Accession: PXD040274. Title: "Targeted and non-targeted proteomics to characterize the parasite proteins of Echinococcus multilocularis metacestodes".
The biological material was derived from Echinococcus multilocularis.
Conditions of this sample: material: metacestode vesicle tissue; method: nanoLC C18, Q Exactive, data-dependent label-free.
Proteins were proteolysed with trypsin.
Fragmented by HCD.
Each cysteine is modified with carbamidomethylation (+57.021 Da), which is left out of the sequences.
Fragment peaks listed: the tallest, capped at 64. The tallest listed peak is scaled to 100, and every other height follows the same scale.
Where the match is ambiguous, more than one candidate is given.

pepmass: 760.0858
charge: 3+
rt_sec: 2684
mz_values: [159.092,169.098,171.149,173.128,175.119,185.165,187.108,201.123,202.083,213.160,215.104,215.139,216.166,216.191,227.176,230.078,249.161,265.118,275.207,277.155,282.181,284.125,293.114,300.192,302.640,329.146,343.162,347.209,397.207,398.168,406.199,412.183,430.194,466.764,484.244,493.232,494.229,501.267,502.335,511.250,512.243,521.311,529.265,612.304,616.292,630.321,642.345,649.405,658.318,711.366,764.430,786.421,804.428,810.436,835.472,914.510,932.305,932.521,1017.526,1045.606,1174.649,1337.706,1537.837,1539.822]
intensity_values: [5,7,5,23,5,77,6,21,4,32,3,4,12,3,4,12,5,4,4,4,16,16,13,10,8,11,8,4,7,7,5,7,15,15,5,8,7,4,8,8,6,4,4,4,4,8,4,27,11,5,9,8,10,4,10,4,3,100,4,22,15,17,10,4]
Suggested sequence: VLSLNDVSLYELPADFGGLKK (very strong, 99%)
Modifications: none
Monoisotopic mass: 2277.2256 Da
Mass error: +4.4 ppm
Explained intensity: 77%
Protein match: Leucine rich repeat (EmuJ_000988700, A0A068YC90)
Order not fixed by the main ion series: V1-L2, L4-D6, S8-L9, G17-L19
Annotation:
ion	m/z
y2 +KK	275.207
y5 +GGL	502.335
y6 +F	649.405
y7 +D	764.430
y8 +A	835.472
y9 +P	932.521
y9 2+	466.764
y10 +L	1045.606
y11 +E	1174.649
y12 +Y	1337.706
y14 +SL	1537.837
b2 +VL	213.160
b3 +S	300.192
b6 +LND	642.345
y9-H2O	914.510
b3-H2O	282.181
b8-H2O	810.436
a2	185.165
PA internal	169.098
LS-CO internal	173.128
VS internal	187.108
LS internal	201.123
ND-CO internal	202.083
DV internal	215.104
ND internal	230.078
LY-CO internal	249.161
YE-CO internal	265.118
LY internal	277.155
PAD internal	284.125
YE internal	293.114
NDV internal	329.146
LND internal	343.162
LPAD internal	397.207
LYE internal	406.199
SLND internal	430.194
SLYE internal	493.232